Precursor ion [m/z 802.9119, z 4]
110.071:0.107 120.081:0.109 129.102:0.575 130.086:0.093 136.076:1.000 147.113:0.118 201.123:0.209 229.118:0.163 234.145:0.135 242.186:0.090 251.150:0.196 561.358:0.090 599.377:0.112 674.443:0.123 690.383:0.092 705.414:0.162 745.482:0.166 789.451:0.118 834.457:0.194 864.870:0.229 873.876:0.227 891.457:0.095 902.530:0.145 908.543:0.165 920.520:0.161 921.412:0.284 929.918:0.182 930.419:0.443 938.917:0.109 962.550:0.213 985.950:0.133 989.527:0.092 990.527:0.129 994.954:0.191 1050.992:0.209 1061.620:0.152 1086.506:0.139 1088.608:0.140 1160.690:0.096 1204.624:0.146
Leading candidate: unknown

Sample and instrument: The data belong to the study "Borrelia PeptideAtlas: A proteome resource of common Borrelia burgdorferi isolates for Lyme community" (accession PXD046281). The biological source of the sample is Borreliella burgdorferi. Experimental condition: run type: fraction series; strain: B31-5A4; extract: total proteome, high pH reversed-phase fractionation; fraction: fraction 11.